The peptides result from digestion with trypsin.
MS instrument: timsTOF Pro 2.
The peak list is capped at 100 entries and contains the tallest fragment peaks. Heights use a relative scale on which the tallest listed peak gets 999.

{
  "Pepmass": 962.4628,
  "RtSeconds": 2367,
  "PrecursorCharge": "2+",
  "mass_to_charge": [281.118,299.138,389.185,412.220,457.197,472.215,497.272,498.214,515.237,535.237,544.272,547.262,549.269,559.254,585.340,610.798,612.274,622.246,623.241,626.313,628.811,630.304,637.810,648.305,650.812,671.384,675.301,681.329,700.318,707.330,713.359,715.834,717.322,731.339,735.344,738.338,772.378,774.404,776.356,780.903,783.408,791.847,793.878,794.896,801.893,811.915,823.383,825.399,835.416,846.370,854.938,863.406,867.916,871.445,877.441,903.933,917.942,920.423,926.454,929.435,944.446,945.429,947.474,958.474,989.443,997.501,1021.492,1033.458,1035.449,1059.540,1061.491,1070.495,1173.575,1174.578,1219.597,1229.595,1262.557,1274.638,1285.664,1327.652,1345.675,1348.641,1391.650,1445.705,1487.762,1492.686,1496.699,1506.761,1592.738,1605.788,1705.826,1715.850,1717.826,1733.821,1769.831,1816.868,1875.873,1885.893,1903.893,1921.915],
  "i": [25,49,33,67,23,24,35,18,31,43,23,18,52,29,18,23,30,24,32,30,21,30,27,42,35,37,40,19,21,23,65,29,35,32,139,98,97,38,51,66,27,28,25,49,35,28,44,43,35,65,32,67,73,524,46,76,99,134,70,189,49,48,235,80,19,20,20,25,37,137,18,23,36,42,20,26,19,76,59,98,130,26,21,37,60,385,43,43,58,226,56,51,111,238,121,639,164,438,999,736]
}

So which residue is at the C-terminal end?
Serine (S).

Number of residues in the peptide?
18 residues in total.

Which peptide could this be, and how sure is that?
SAELNKEVSTNTAMIQTS (99%)

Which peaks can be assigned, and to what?
515.237 b5+
772.378 b7+ +KE
871.445 b8+ +V
958.474 b9+ +S
1059.540 b10+ +T
1173.575 b11+ +N
1274.638 b12+ +T
637.810 b12++
1345.675 b13+ +A
1717.826 b16+ +MIQ
1391.650 y13-H2O+
498.214 b5-NH3+
626.313 b6-NH3+
628.811 b12-H2O++
1327.652 b13-H2O+
1174.578 b11+ M+1

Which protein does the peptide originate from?
Keratin, type I cytoskeletal 13 (KRT13, P13646), residues 300 to 317.

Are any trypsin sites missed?
Yes, 1: after K6.

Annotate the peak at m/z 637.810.
The m/z 637.810 peak is b12++, meaning the first 12 residues (SAELNKEVSTNT), charge 2+.